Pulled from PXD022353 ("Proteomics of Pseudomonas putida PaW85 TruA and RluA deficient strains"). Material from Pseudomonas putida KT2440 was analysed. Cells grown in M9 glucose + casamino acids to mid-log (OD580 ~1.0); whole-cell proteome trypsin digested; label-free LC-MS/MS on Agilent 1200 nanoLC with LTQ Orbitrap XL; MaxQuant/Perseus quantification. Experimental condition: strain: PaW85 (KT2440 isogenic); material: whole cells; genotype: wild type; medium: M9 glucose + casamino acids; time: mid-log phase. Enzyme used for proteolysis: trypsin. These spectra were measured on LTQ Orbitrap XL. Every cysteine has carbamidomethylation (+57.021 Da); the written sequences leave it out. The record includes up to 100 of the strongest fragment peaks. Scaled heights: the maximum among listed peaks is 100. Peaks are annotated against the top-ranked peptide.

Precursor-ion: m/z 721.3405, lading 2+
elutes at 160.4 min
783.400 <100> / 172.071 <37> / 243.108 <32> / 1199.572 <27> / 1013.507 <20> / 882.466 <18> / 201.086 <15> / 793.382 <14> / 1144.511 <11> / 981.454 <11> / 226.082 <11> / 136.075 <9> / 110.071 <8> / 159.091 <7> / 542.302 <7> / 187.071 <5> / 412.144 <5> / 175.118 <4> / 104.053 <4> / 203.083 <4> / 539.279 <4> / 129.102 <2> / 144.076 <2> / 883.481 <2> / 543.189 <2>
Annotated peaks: y(5) 539.279; y(7) +PF 783.400; y(8) +V 882.466; y(9) +M 1013.507; y(11) +GE 1199.572; b(2) +NG 172.071; b(3) +A 243.108; y(1)-H2O 129.102; b(3)-NH3 226.082; b(5)-NH3 412.144; b(6)-NH3 543.189; a(2) 144.076; int GE 187.071; Imm-M 104.053
Possible sequences:
* NGAGEMVPFSSFAK	90%
Modified residues: none | Formula: C64H96N16O20S | Calculated monoisotopic mass: 1440.6708 Da | Error: -3.0 ppm | Share of listed intensity explained: 75% | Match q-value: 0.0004 | From protein: Probable efflux pump membrane transporter TtgB (ttgB, Q88N31) | Organism: Pseudomonas putida